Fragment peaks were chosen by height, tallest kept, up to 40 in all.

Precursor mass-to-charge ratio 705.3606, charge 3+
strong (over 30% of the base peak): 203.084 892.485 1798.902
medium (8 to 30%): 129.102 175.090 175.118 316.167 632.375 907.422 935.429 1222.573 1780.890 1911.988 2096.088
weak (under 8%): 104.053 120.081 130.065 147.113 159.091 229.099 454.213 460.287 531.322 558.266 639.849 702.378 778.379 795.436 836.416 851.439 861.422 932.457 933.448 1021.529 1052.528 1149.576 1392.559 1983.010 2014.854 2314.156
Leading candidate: MALPSQHSLQEPYTASVVR - firm
Modifications: none; Calculated monoisotopic mass: 2113.0626 Da; Precursor error: -1.3 ppm; Explained intensity: 69%; Bond coverage: 11 of 18; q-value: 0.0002; Organism: Homo sapiens; Neutral mass: 2113.060 Da
Labelled peaks: 104.053 = imm(M), 175.090 = a2, 175.118 = y1, 203.084 = b2, 316.167 = b3, 460.287 = y4, 531.322 = y5, 632.375 = y6, 795.436 = y7, 892.485 = y8, 1021.529 = y9, 1149.576 = y10, 1222.573 = b11, 1780.890 = y16-H2O, 1798.902 = y16, 1911.988 = y17, 1983.010 = y18

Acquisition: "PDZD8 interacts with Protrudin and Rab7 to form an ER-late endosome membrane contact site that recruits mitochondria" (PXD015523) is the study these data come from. The sample originates from Homo sapiens. The sample: strain: HCT116; material: cells; treatment: DSP crosslinking; extract: immunoprecipitation, on-bead tryptic digest. Proteolysis was carried out with trypsin. The mass spectrometer used for acquisition was Q Exactive Plus. Processing: isotope clusters collapsed and converted to charge 1; other peaks left as measured.